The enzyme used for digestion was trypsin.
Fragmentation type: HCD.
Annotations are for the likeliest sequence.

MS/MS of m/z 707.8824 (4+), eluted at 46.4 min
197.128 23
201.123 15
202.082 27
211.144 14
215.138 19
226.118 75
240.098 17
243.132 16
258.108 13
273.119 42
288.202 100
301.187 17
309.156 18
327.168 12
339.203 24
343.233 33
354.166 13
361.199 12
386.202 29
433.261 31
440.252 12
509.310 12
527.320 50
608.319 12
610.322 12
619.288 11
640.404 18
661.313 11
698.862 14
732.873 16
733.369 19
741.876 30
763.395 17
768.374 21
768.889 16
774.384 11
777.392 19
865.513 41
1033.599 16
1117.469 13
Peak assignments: [(343.233, "y3 +PVK"), (527.320, "y5 +PS"), (640.404, "y6 +I"), (865.513, "y8 +PQ"), (433.261, "y8++"), (1033.599, "y10 +PA"), (202.082, "b2 +NS"), (273.119, "b3 +A"), (386.202, "b4 +L"), (741.876, "b15++"), (777.392, "b16++ +A"), (509.310, "y5-H2O"), (732.873, "b15-H2O++"), (733.369, "b15-NH3++"), (768.889, "b16-NH3++"), (197.128, "internal-PV"), (211.144, "internal-IP"), (215.138, "internal-LE-CO"), (226.118, "internal-PQ"), (243.132, "internal-LE"), (339.203, "internal-PQI")]
Proposed sequence: NSALVHGGRPTSFASALEPAPQIPSPVK - 90%
Chemical formula: C126H202N36O38
Precursor error: +0.9 ppm
Intensity explained: 62%
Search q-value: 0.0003
Observed mass: 2827.500 Da
Residues the ladder does not order: N1-S2, V5-S15, L17-E18, P19-A20, P21-Q22, P24-S25, P26-K28